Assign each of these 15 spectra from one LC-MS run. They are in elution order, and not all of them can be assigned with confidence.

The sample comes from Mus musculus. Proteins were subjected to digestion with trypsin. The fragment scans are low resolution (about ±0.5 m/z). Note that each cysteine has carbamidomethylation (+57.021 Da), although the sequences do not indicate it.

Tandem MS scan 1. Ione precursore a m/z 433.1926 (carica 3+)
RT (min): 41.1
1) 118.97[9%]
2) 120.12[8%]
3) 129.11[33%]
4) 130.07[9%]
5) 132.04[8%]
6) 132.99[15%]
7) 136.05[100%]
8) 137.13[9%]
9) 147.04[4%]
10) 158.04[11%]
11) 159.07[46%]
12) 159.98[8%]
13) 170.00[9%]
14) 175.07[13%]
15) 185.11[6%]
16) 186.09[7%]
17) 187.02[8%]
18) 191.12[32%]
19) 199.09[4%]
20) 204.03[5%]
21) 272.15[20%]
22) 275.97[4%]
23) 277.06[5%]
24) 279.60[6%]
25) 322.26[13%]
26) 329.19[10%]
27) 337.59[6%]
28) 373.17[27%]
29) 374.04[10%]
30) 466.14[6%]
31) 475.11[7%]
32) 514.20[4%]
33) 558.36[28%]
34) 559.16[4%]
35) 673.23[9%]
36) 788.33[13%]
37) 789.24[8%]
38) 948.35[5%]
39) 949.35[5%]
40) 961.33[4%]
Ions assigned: 136.05 imm Y, 158.04 y1-NH3, 159.07 imm W, 175.07 y1, 187.02 y3²⁺ or y5³⁺, 272.15 y2, 279.60 y5²⁺, 373.17 y3, 514.20 b8²⁺, 558.36 y5, 559.16 y5+i, 673.23 y6, 788.33 y7, 789.24 y7+i, 948.35 y8
Candidate: YWCN(deam)DGKTPR (0.90)
Modified residues: deamidation on N4
Chemical formula: C56H80N16O18S
Monoisotopic mass: 1296.5557 Da
Intensity explained: 56%

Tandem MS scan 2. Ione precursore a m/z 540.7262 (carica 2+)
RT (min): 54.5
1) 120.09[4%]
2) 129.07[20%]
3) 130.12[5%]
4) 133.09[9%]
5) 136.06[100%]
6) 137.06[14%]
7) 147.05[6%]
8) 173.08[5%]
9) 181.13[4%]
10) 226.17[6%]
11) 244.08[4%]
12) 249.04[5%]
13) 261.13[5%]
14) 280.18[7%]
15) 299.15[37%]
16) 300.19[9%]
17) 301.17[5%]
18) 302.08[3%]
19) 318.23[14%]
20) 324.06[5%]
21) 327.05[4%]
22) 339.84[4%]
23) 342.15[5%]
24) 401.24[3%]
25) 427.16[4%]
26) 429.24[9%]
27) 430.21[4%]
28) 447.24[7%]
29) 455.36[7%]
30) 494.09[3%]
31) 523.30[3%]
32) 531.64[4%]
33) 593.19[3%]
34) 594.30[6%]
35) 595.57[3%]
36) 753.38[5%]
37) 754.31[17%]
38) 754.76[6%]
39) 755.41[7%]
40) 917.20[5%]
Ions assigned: 120.09 imm F, 129.07 y1-H2O, 147.05 y1, 244.08 y2-NH3, 261.13 y2, 299.15 a2, 318.23 y3, 327.05 b2, 429.24 y4-H2O, 447.24 y4, 594.30 y5, 754.31 y6
Candidate: YYCFQ(deam)GNK (0.98)
Modified residues: deamidation on Q5
Chemical formula: C49H65N11O15S
Monoisotopic mass: 1079.4382 Da
Intensity explained: 35%
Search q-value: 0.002

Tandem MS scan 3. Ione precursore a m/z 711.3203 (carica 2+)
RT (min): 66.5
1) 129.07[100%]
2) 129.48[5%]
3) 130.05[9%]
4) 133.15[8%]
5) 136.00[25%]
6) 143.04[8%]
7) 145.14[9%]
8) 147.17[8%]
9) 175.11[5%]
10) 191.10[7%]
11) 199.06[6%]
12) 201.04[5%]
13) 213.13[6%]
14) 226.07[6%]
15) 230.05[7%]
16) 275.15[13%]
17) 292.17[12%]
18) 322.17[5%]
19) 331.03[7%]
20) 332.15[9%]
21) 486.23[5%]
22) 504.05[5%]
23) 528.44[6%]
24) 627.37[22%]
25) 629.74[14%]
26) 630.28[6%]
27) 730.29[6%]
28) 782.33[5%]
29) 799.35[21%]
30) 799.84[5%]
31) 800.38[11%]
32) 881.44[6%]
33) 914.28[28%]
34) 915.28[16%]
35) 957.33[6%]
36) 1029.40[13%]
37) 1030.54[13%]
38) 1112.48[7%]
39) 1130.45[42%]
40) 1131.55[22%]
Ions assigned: 175.11 y1, 275.15 b2-NH3, 292.17 b2, 322.17 y2, 627.37 y5, 629.74 y11²⁺, 782.33 y7-NH3, 799.35 y7, 914.28 y8 or a8, 1029.40 y9, 1112.48 y10-H2O, 1130.45 y10, 1131.55 y10+i
Candidate: YKTDN(deam)GDFASFR (0.98)
Modified residues: deamidation on N5
Chemical formula: C63H88N16O22
Monoisotopic mass: 1420.6259 Da
Intensity explained: 40%
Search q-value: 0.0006

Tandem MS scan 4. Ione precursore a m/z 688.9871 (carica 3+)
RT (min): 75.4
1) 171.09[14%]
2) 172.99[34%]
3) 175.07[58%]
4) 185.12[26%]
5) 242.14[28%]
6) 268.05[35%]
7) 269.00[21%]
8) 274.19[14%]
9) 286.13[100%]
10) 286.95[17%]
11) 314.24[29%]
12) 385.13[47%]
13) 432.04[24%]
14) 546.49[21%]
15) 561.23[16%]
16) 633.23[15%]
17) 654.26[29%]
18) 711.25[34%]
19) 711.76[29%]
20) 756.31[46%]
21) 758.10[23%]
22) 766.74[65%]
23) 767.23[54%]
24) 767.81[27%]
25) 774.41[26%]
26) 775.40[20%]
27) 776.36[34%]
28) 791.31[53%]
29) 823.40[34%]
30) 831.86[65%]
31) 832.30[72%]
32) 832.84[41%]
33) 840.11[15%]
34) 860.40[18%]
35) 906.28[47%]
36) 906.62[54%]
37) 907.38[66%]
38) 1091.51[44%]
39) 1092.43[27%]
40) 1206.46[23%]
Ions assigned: 175.07 y1, 385.13 b4-H2O, 546.49 y9²⁺, 561.23 y4, 654.26 y11²⁺, 711.25 y12²⁺, 791.31 y6, 832.30 y14²⁺, 906.28 y7, 1091.51 y9, 1092.43 y9+i, 1206.46 y10
Candidate: DSTVLQNTDGKN(deam)TEEWAR (0.99)
Modified residues: deamidation on N12
Chemical formula: C85H133N25O35
Monoisotopic mass: 2063.9396 Da
Intensity explained: 33%
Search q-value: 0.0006

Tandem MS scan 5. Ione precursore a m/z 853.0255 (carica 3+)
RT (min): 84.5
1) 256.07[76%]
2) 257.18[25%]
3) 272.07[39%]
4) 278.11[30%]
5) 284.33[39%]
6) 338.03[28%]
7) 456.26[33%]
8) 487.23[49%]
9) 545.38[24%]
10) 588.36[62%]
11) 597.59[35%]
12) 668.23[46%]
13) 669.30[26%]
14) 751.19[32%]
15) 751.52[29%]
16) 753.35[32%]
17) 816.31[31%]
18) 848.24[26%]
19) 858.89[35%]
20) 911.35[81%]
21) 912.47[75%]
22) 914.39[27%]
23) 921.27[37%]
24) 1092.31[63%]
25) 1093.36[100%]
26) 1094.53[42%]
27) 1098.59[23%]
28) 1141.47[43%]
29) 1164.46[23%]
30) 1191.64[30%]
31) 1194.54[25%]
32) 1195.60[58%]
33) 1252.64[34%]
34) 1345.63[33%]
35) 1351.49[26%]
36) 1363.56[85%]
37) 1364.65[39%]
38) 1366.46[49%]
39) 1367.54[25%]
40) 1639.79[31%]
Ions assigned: 272.07 y2, 278.11 b2, 456.26 y7²⁺, 487.23 y4, 588.36 y5, 751.19 y6, 911.35 y7, 1092.31 b9, 1191.64 b20²⁺ or b10, 1194.54 y9, 1363.56 b12, 1364.65 b12+i, 1366.46 y11, 1367.54 y11+i
Candidate: NYCRNPDGDVN(deam)GPWCYTTNPR (0.65); N(deam)YCRNPDGDVNGPWCYTTNPR (0.10); NYCRN(deam)PDGDVNGPWCYTTNPR (0.05); none of these (0.20)
Localization is not certain.

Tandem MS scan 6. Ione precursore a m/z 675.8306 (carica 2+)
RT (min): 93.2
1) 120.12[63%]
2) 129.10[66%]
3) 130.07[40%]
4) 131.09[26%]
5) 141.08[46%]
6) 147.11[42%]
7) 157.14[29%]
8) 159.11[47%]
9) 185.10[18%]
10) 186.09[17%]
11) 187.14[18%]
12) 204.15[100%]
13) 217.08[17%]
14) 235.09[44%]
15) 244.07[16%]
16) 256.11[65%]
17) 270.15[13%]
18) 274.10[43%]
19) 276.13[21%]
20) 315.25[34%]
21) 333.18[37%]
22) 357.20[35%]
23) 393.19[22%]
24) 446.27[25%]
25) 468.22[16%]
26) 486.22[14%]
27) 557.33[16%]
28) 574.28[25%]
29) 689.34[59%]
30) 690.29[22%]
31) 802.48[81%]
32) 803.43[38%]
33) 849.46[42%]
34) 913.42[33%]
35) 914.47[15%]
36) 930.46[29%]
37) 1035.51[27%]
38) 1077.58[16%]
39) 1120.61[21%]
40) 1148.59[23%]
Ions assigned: 120.12 imm F, 129.10 y1-H2O, 141.08 b2-H2O, 147.11 y1, 159.11 b2, 187.14 y2-NH3, 204.15 y2, 256.11 b3-H2O, 274.10 b3, 333.18 y3, 393.19 a4, 446.27 y4, 557.33 y5-NH3, 574.28 y5, 689.34 y6, 690.29 y6+i, 802.48 y7, 803.43 y7+i, 930.46 y8, 1077.58 y9
Candidate: GTDFQLN(deam)QLEGK (0.95)
Modified residues: deamidation on N7
Chemical formula: C58H91N15O22
Monoisotopic mass: 1349.6463 Da
Intensity explained: 63%
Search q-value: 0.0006

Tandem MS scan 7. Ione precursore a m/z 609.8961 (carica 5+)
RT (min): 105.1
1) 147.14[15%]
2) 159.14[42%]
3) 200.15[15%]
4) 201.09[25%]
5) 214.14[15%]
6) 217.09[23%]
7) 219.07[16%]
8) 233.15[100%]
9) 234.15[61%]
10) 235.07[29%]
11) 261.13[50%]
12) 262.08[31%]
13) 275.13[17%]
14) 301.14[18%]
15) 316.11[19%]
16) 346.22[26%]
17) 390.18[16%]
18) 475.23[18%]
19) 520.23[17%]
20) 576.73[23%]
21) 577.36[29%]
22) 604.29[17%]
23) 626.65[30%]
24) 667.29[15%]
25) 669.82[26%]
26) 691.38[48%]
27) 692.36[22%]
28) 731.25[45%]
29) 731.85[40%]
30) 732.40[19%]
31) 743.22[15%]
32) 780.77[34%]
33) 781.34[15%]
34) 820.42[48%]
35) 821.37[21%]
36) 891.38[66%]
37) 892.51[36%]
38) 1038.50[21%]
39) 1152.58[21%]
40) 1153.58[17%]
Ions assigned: 147.14 y1, 233.15 a2, 261.13 b2, 275.13 y2, 346.22 y3, 390.18 b3, 475.23 y4, 576.73 y10²⁺, 604.29 y5, 667.29 b11²⁺, 669.82 y12²⁺, 691.38 y6, 692.36 y6+i, 731.25 b12²⁺, 743.22 y13²⁺, 780.77 b13²⁺, 820.42 y7, 821.37 y7+i, 891.38 y8, 892.51 y8+i, 1038.50 y9, 1152.58 y10, 1153.58 y10+i
Candidate: FLEEAKN(deam)HYQAEVFSVNFAESEEAKK (0.70); FLEEAKNHYQ(deam)AEVFSVNFAESEEAKK (0.15); none of these (0.15)
Localization is not certain.

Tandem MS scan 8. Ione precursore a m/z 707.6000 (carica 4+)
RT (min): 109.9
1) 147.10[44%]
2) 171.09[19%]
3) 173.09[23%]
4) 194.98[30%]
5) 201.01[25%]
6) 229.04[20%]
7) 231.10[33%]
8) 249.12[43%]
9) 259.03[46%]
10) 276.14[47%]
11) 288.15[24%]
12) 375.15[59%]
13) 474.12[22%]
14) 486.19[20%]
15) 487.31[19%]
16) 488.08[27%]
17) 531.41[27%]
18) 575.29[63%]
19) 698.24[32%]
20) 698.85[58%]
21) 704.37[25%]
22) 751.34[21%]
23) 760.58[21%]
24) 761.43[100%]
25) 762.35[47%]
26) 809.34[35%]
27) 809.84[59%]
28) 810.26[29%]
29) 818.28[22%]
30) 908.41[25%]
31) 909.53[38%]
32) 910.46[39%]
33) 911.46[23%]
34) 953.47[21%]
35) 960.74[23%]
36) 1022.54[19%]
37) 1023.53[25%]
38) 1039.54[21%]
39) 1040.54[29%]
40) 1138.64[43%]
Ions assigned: 147.10 y1, 249.12 a2, 276.14 y2, 288.15 y5²⁺, 375.15 y3, 575.29 y5, 704.37 y6, 761.43 y7, 762.35 y7+i, 809.34 b14-H2O²⁺, 818.28 b14²⁺, 908.41 y8 or b8, 960.74 y17²⁺ or b17²⁺, 1022.54 y9
Candidate: EFN(deam)SDKEGHKYVTVVANFGETVVEK (0.55); EFNSDKEGHKYVTVVAN(deam)FGETVVEK (0.20); none of these (0.25)
Localization is not certain.

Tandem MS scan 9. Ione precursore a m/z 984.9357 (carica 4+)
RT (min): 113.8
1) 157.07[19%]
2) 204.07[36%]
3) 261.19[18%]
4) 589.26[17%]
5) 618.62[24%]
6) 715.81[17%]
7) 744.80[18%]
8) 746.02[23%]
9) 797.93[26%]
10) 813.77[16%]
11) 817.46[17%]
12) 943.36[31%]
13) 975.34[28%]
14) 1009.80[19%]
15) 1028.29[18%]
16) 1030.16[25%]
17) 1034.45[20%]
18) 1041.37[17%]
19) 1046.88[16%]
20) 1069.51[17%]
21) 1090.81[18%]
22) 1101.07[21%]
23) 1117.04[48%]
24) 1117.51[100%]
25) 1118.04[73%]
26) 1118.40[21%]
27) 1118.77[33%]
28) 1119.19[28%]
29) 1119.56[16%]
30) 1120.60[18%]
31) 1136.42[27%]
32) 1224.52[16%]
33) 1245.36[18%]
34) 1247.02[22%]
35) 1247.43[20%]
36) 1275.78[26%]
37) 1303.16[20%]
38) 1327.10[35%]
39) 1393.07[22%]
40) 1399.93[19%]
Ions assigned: 157.07 y1-H2O, 618.62 y12²⁺, 797.93 y15²⁺, 1117.51 y21²⁺, 1136.42 b10, 1247.02 y24²⁺, 1399.93 y26²⁺
Candidate: KDTSPFSQNMFCSGDPAVQQDACQGDSGGVFAVRDR with an M+2 precursor (0.55); none of these (0.45)

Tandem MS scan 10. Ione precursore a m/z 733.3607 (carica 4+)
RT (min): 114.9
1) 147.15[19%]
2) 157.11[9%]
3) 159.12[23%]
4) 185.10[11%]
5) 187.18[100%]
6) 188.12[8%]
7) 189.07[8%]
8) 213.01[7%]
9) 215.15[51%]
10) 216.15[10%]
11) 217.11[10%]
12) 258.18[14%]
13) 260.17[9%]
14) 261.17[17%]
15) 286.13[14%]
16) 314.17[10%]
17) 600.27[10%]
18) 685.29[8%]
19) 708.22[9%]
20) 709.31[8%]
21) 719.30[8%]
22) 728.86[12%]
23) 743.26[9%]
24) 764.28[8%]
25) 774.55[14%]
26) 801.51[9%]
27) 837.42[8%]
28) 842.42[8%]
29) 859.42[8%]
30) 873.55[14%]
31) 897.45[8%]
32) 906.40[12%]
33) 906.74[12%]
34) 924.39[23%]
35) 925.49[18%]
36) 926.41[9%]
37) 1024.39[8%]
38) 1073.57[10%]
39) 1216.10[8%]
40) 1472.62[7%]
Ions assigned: 147.15 y1, 159.12 imm W, 187.18 a2, 215.15 b2, 260.17 y2, 286.13 a3, 314.17 b3, 708.22 y6, 728.86 parent-H2O⁴⁺, 837.42 y7, 924.39 y8, 1073.57 a9, 1472.62 y13
Candidate: TLVWSEKEQVEKSANEFSETESMLK with an M+1 precursor (0.90)
Modified residues: none
Chemical formula: C127H201N31O46S
Monoisotopic mass: 2928.4063 Da
Intensity explained: 52%
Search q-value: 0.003

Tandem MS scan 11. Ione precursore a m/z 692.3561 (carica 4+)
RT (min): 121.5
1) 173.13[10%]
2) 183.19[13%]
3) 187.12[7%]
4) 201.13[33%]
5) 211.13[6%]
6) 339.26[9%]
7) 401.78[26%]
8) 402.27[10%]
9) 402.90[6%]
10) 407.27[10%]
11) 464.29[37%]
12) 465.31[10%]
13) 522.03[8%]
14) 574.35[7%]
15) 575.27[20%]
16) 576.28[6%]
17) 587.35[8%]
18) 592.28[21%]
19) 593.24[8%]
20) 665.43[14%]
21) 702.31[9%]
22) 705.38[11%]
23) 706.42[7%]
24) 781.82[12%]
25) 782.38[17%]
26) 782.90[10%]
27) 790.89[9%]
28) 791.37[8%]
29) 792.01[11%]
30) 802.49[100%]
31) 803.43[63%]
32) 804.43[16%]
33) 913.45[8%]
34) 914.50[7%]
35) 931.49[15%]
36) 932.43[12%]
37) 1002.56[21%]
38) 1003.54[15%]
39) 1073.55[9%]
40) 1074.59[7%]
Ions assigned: 201.13 a2, 211.13 b2-H2O, 339.26 b3-H2O, 401.78 y7²⁺, 407.27 y3, 464.29 y4, 465.31 y4+i, 574.35 y5-H2O, 575.27 y5-NH3, 576.28 y5-NH3+i, 587.35 b5, 592.28 y5, 593.24 y5+i, 702.31 b6, 705.38 y6, 706.42 y6+i, 782.38 b14-NH3²⁺ or b14-H2O²⁺, 790.89 b14²⁺, 802.49 y7, 803.43 y7+i, 913.45 y8-H2O, 931.49 y8, 1002.56 y9, 1003.54 y9+i, 1073.55 y10, 1074.59 y10+i
Candidate: DIKTEN(deam)GLKQMSFSLAAEPIQGPYK (0.90)
Modified residues: deamidation on N6
Chemical formula: C123H196N30O40S
Monoisotopic mass: 2765.3946 Da
Intensity explained: 77%
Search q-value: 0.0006

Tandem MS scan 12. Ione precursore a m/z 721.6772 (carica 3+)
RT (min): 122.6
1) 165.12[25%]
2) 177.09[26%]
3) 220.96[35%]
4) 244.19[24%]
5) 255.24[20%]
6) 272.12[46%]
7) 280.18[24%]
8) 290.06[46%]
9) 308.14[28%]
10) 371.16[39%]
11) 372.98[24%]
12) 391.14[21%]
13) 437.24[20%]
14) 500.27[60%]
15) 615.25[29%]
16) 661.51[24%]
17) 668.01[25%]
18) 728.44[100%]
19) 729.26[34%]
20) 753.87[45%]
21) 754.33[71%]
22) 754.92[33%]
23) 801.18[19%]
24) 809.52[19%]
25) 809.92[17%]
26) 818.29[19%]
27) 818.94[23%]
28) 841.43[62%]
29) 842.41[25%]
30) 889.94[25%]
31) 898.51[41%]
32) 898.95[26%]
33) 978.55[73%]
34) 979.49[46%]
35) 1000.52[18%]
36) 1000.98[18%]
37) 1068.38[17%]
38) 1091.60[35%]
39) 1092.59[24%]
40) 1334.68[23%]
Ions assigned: 220.96 b2, 272.12 y2, 308.14 y5²⁺, 371.16 y3, 500.27 y4, 615.25 y5, 668.01 y11²⁺, 728.44 y6, 729.26 y6+i, 754.33 y13²⁺, 801.18 a7, 809.52 y14-H2O²⁺, 818.29 y14²⁺, 841.43 y7, 842.41 y7+i, 898.51 y15²⁺, 978.55 y8, 979.49 y8+i, 1000.52 y17²⁺, 1091.60 y9, 1092.59 y9+i, 1334.68 y11
Candidate: YGFCETADQLHILN(deam)EVPR (0.99)
Modified residues: deamidation on N14
Chemical formula: C95H143N25O31S
Monoisotopic mass: 2162.0103 Da
Intensity explained: 66%
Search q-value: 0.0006

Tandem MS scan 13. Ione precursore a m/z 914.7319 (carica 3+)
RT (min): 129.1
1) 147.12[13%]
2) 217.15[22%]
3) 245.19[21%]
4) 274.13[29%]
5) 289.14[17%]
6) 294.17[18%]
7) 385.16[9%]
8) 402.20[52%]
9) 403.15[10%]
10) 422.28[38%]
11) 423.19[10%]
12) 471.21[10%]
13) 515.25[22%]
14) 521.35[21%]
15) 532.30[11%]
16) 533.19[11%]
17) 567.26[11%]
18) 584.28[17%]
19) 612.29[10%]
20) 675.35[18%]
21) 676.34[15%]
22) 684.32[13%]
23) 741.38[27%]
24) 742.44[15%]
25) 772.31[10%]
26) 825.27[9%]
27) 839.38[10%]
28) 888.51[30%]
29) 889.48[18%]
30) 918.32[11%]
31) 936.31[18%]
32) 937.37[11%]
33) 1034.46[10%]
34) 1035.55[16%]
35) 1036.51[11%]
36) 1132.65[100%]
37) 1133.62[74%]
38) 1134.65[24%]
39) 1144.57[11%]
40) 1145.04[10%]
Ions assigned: 147.12 y1, 274.13 b2, 294.17 y2, 385.16 b3-NH3, 402.20 b3, 403.15 b3+i, 422.28 y4, 423.19 y4+i, 515.25 b4, 521.35 y5, 675.35 b5, 684.32 y6, 741.38 y7, 742.44 y7+i, 772.31 b6, 888.51 y8, 889.48 y8+i, 1034.46 y19²⁺, 1035.55 y9, 1036.51 y9+i, 1132.65 y10, 1133.62 y10+i
Candidate: LCQLCPGCGCSSTQ(deam)PFFGYVGAFK (0.70); none of these (0.30)

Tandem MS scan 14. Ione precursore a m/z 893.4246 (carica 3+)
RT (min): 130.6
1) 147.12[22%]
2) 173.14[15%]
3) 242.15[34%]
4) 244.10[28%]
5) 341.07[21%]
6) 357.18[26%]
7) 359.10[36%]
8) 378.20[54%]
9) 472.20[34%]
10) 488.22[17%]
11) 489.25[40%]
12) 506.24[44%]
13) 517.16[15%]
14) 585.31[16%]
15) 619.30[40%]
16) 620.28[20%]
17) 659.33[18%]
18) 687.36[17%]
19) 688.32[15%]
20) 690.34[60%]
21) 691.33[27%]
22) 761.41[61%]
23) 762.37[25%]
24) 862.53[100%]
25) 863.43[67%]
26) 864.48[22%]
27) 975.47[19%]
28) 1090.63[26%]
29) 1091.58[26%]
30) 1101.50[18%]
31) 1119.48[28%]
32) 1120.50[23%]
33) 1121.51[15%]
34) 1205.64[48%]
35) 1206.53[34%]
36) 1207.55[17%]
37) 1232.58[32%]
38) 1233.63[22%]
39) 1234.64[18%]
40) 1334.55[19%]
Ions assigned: 147.12 y1, 357.18 b4, 378.20 y3, 488.22 y4-H2O or y9²⁺, 489.25 y4-NH3 or a5, 506.24 y4, 517.16 b5, 619.30 y5, 620.28 y5+i, 659.33 a7, 687.36 b7, 690.34 y6, 691.33 y6+i, 761.41 y7, 762.37 y7+i, 862.53 y8, 863.43 y8+i, 975.47 y9, 1090.63 y10, 1101.50 b11-H2O, 1119.48 b11, 1120.50 b11+i, 1205.64 y11, 1206.53 y11+i, 1232.58 b12, 1233.63 b12+i
Candidate: AVN(deam)ACGINCSALLQDDITAAIQCAK (0.90)
Modified residues: deamidation on N3
Chemical formula: C109H184N32O40S3
Monoisotopic mass: 2677.2510 Da
Intensity explained: 74%
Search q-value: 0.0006

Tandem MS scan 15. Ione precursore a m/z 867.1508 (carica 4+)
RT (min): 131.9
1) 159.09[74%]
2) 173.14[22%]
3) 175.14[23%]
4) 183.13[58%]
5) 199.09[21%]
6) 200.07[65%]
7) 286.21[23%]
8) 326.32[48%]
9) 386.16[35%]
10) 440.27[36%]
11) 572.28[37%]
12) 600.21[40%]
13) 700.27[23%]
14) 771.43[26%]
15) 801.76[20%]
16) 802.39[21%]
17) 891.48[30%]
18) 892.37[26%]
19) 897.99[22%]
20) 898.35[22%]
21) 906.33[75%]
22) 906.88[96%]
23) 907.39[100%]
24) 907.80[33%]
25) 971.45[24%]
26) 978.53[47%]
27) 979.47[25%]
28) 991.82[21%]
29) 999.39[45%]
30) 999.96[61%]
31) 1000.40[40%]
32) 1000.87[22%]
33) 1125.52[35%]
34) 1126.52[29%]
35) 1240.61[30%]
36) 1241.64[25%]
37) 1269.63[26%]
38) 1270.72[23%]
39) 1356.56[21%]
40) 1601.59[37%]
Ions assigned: 159.09 imm W, 175.14 y1, 183.13 b2-NH3, 200.07 b2, 286.21 y2-NH3, 386.16 b3, 440.27 y3, 600.21 y4, 801.76 y13²⁺, 891.48 y7, 906.33 y15²⁺, 971.45 b8, 978.53 y8, 979.47 y8+i, 999.39 y16²⁺, 1125.52 y9, 1126.52 y9+i, 1240.61 y10, 1241.64 y10+i, 1269.63 b12, 1270.72 b12+i, 1601.59 y13
Candidate: AQWLKDNN(deam)LGGAVVWPLDMDDFSGSFCHQR with an M+1 precursor (0.45); AQWLKDN(deam)NLGGAVVWPLDMDDFSGSFCHQR with an M+1 precursor (0.40)